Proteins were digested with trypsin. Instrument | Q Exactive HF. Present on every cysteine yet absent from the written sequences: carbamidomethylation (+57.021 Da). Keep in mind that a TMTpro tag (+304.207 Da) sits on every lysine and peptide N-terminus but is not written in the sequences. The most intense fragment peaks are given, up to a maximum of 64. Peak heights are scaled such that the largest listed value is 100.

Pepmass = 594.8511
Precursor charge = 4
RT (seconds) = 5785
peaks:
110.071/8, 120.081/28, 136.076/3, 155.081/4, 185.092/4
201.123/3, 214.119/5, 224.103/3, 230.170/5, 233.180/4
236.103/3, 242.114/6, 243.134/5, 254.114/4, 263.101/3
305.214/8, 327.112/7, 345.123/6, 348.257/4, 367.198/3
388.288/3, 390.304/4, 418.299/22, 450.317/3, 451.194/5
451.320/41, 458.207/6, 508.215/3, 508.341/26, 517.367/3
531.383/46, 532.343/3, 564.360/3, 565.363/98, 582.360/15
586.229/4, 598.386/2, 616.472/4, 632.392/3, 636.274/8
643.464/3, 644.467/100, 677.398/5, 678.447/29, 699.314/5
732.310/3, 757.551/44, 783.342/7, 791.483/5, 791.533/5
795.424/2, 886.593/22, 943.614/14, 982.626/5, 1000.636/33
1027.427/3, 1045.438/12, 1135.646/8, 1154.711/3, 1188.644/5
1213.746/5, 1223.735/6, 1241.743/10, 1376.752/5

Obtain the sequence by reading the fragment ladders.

The precursor's neutral mass is 2375.375 Da, given m/z 594.8511 and charge 4+.

Reading the y ions from the C-terminus, with water plus a proton (19.018) as the start:
y1 451.320: +432.302 = K(+304.21)
y2 508.341: +57.021 = G
y3 565.363: +57.022 = G
y4 678.447: +113.084 = L/I
y5 791.533: +113.086 = L/I
y? 1135.646: +344.113 = a gap (residues unknown)
y? 1376.752: +241.106 = a gap (residues unknown)
Whole peptide (MH+) minus the last y ion: 999.63 = a gap (residues unknown)

b series from the N-terminal end, starting value H+ (1.007):
b1 418.299: +417.292 = L/I with the terminal +304.21
b2 531.383: +113.084 = L/I
b3 644.467: +113.084 = L/I
b4 757.551: +113.084 = L/I
b5 886.593: +129.042 = E
b6 943.614: +57.021 = G
b7 1000.636: +57.022 = G
b9 1154.711: +154.075 = a gap that may be G + P (this step gives no order)
b10 1241.743: +87.032 = S

So far the sequence reads LLLLEGG<154.075>S<344.113>LLGGK, with masses in place of the unread parts. Any L could be I.

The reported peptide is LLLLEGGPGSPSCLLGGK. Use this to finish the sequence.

PG accounts for the 154.075 gap (calc. 154.074).
PSC(cam) accounts for the 344.113 gap (calc. 344.115).
Peptide mass: 2375.374 Da (calculated).

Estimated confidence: 0.99
Explained peaks: y1+ = 451.32 | y2+ = 508.34 | y3+ = 565.36 | y4+ = 678.45 | y5+ = 791.53 | y8+ = 1135.65 | y11+ = 1376.75 | b1+ = 418.30 | b2+ = 531.38 | b3+ = 644.47 | b4+ = 757.55 | b5+ = 886.59 | b6+ = 943.61 | b7+ = 1000.64 | b9+ = 1154.71 | b10+ = 1241.74 | b7-H2O+ = 982.63 | b10-H2O+ = 1223.74 | a1+ = 390.30 | a3+ = 616.47 | a10+ = 1213.75 | internal-GP = 155.08 | internal-SP = 185.09 | internal-PGS-H2O = 224.10 | internal-PGS = 242.11 | internal-LE = 243.13 | internal-PSC-H2O = 327.11 | internal-PSC = 345.12 | internal-PSCL = 458.21 | internal-PGSPSC = 586.23 | cleaved tag = 305.21